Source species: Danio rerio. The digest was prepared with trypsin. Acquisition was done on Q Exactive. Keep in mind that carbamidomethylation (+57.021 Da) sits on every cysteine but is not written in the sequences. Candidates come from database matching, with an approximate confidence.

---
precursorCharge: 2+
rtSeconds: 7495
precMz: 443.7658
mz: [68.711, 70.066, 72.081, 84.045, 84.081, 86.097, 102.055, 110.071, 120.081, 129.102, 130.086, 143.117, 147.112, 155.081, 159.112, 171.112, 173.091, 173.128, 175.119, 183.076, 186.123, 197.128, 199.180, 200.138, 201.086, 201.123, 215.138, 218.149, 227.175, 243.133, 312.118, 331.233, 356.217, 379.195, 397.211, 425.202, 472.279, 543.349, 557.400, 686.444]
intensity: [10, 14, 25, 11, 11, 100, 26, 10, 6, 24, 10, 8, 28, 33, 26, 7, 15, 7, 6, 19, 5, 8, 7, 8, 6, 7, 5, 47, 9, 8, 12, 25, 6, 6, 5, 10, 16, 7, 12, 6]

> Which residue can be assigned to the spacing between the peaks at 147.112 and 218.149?
That is a gap of 71.037, so it matches alanine (A) (residue mass 71.037).

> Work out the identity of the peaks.
147.11 y(1), 218.15 y(2), 331.23 y(3), 557.40 y(5), 686.44 y(6), 201.09 b(2), 129.10 y(1)-H2O, 130.09 y(1)-NH3, 200.14 y(2)-H2O, 201.12 y(2)-NH3, 183.08 b(2)-H2O, 312.12 b(3)-H2O, 425.20 b(4)-H2O, 102.06 a(1), 173.09 a(2), 199.18 int LL-CO, 215.14 int EL-CO, 227.18 int LL, 243.13 int EL, 356.22 int ELL, 84.05 imm E-H2O, 84.08 imm K-NH3, 86.10 imm L/I

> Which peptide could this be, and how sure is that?
EAELLIAK (prob. 0.99)